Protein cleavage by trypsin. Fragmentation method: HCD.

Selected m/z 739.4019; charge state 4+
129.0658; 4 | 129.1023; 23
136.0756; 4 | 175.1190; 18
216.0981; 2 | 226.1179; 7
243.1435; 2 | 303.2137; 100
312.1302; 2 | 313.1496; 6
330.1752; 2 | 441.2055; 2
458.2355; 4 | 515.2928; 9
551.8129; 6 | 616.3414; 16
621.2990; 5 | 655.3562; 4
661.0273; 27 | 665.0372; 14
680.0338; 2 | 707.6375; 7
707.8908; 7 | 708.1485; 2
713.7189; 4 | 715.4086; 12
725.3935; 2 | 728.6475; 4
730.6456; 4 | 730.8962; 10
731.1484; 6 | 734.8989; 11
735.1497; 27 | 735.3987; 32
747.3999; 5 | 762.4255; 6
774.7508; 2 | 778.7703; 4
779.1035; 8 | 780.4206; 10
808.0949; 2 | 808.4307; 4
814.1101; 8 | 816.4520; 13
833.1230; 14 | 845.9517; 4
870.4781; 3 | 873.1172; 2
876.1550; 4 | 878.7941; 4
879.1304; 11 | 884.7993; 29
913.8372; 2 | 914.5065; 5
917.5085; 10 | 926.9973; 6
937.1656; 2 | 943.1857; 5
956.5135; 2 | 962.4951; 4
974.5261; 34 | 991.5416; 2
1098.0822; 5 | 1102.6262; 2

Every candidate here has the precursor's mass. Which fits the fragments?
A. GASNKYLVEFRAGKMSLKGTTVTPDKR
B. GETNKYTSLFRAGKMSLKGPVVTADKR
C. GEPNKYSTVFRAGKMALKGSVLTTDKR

The peptide is GASNKYLVEFRAGKMSLKGTTVTPDKR (A). Compare the matched b and y ions: 27 for A, 4 for B and 4 for C.

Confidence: high, 99%
Peak annotations: b2 129.0658 | imm Y 136.0756 | y1 175.1190 | b3 216.0981 | int(NK) 243.1435 | y2 303.2137 | b4-H2O 312.1302 | int(SNK) 330.1752 | b5-NH3 441.2055 | b5 458.2355 | y4 515.2928 | y10(2+) 551.8129 | y5 616.3414 | b6 621.2990 | b18(3+) 661.0273 | y18(3+) 665.0372 | b19(3+) 680.0338 | b20(3+) 713.7189 | y6 715.4086 | precursor-H2O(4+) 734.8989 | precursor-NH3(4+) 735.1497 | precursor-NH3(4+) 13C 735.3987 | b21(3+) 747.3999 | y21(3+) 778.7703 | y21(3+) 13C 779.1035 | b22(3+) 780.4206 | b23(3+) 814.1101 | y7 816.4520 | y22(3+) 833.1230 | b25(3+) 884.7993 | y24(3+) 913.8372 | y17-H2O(2+) 914.5065 | y8 917.5085 | b17(2+) 926.9973 | y9-H2O 956.5135 | b9 962.4951 | y9 974.5261 | y10 1102.6262